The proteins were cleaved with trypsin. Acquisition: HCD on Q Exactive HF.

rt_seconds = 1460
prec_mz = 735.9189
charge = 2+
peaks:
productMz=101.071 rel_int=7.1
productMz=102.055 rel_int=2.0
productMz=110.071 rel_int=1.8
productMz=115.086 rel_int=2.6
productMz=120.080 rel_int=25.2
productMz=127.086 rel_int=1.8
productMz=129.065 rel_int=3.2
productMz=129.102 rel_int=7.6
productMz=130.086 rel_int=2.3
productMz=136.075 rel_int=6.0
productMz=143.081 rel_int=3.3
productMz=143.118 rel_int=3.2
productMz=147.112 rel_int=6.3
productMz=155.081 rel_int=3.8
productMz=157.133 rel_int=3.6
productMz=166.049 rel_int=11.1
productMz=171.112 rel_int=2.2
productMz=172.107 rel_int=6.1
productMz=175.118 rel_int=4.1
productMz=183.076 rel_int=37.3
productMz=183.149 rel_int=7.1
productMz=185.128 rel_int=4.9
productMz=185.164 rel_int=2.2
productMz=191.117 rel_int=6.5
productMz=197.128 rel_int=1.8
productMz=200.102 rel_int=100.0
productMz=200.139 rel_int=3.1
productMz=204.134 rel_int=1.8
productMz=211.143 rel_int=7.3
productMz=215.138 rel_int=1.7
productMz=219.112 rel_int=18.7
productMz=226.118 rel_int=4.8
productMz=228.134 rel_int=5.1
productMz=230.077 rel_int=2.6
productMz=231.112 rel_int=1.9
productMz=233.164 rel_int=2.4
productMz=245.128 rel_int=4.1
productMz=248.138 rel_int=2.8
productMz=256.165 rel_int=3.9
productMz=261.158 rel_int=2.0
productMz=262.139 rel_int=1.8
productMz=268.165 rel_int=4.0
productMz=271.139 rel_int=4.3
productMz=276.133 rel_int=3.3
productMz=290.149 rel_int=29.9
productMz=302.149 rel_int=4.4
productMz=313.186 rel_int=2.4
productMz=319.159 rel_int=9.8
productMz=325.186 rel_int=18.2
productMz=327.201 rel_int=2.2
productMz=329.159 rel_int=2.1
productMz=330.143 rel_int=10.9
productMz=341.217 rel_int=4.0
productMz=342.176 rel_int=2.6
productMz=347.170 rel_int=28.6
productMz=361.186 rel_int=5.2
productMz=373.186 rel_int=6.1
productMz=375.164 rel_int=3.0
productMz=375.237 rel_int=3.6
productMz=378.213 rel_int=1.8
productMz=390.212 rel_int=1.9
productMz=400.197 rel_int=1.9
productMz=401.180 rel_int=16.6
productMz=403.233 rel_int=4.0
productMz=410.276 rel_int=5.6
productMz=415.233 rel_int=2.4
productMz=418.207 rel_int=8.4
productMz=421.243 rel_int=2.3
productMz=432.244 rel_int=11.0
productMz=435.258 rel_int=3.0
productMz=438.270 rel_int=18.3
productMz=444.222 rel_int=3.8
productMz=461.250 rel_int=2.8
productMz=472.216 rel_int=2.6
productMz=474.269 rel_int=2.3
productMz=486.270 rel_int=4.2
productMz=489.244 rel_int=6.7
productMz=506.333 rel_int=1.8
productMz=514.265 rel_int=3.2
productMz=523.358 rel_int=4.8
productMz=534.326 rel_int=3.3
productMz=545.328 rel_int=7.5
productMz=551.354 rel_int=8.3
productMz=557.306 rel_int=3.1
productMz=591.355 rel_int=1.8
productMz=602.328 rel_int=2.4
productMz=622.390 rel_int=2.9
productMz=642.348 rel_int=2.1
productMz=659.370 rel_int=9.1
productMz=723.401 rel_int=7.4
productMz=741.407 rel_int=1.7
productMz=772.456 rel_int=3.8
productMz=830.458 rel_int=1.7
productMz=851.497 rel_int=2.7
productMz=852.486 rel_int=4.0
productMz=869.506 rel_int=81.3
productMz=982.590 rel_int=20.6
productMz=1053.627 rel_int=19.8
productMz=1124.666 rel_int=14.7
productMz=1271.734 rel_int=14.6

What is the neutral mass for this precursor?
1469.823 Da = 2 × (m/z − 1.00728).

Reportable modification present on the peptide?
No, nothing to report.

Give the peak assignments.
147.112 = y1 +K; 262.139 = y2 +D; 319.159 = y3 +G; 432.244 = y4 +L; 545.328 = y5 +L; 659.370 = y6 +N; 772.456 = y7 +L; 869.506 = y8 +P; 435.258 = y8²⁺; 982.590 = y9 +L; 1053.627 = y10 +A; 1124.666 = y11 +A; 1271.734 = y12 +F; 200.102 = b2 +AQ; 347.170 = b3 +F; 418.207 = b4 +A; 489.244 = b5 +A; 602.328 = b6 +L; 129.102 = y1-H2O; 130.086 = y1-NH3; 642.348 = y6-NH3; 851.497 = y8-H2O; 852.486 = y8-NH3; 183.076 = b2-NH3; 329.159 = b3-H2O; 330.143 = b3-NH3; 400.197 = b4-H2O; 401.180 = b4-NH3; 472.216 = b5-NH3; 172.107 = a2; 390.212 = a4; 461.250 = a5; 115.086 = internal AA-CO; 143.081 = internal AA; 143.118 = internal LG-CO; 157.133 = internal AL-CO; 171.112 = internal LG; 183.149 = internal LP-CO; 185.128 = internal AL; 191.117 = internal FA-CO; 200.139 = internal LN-CO; 211.143 = internal LP; 219.112 = internal FA; 228.134 = internal LN; 248.138 = internal QF-CO; 256.165 = internal AAL; 276.133 = internal QF; 290.149 = internal FAA; 325.186 = internal PLN; 341.217 = internal LNL; 403.233 = internal FAAL; 438.270 = internal LPLN; 551.354 = internal PLNLL; 101.071 = immonium Q; 120.080 = immonium F

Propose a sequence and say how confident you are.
{"AQFAALPLNLLGDK": "almost certain"}